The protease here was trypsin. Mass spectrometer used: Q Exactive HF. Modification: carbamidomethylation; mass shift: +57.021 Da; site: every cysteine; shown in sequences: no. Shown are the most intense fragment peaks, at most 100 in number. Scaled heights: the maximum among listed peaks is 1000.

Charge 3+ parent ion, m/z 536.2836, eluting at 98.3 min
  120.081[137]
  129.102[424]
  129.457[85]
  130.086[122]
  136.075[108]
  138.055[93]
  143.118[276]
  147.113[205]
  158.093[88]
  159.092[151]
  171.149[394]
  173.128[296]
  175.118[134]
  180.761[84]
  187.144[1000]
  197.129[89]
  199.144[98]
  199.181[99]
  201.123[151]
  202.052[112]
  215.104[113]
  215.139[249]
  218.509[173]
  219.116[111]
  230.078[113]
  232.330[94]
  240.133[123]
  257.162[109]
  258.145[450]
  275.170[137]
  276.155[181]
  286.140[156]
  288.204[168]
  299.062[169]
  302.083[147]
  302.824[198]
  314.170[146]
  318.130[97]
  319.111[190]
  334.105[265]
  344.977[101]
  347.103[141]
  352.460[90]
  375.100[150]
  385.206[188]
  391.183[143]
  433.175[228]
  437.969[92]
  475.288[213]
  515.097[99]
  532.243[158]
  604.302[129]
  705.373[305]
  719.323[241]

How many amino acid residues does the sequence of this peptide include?
Residues: 15.

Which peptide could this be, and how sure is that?
VVDAM(ox)VASITESLQK
ID confidence: confident

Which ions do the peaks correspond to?
258.145: y2-NH3 | 129.102: y1-H2O | 171.149: a2 | 705.373: y6 | 334.105: internal-DAM(ox) | 433.175: internal-VDAM(ox) | 475.288: y4 | 147.113: y1 | 385.206: b4 | 532.243: b5 | 286.140: internal-VDA | 314.170: b3 | 275.170: y2 | 130.086: y1-NH3 | 257.162: y2-H2O | 199.144: b2 | 318.130: internal-TES

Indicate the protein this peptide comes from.
DNA-binding protein HU-beta (hupB, B4EU56, Proteus mirabilis), residues 24 to 38.

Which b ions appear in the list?
b2, b3, b4 and b5.